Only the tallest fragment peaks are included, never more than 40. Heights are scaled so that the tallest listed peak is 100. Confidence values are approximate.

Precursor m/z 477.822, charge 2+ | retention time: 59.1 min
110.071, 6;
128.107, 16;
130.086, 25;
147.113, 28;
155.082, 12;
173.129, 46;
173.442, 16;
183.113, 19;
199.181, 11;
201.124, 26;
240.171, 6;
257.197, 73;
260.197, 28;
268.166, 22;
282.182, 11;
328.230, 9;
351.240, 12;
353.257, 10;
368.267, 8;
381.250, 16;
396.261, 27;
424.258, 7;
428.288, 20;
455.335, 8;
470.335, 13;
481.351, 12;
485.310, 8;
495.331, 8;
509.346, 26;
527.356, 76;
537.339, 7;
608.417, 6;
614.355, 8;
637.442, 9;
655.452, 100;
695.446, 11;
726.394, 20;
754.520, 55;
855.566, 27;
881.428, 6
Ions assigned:
130.09	y1-NH3
147.11	y1
155.08	internal-GP
173.13	a2
183.11	b2-H2O
201.12	b2
260.20	y2
268.17	internal-GPI
282.18	b3-H2O
328.23	y6(2+)
381.25	internal-GPIL
396.26	internal-KGPI
428.29	b4
470.34	y4
485.31	b5
527.36	y5
655.45	y6
695.45	b7
754.52	y7
855.57	y8
Candidate: VTVKGPILK (0.99)
Theoretical neutral mass: 953.6274 Da
Backbone bonds with an ion: 7 of 8
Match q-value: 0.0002
Protein match: Obscurin-like protein 1 (OBSL1, O75147)
Organism: Homo sapiens
Neutral mass: 953.629 Da
Stretches of unproven order: P6-I7

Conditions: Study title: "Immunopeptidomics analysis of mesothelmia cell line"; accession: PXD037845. The sample was sourced from Homo sapiens. Keep in mind that nobody digested this sample with a protease before measuring it. The experiment used Orbitrap Fusion as its mass spectrometer.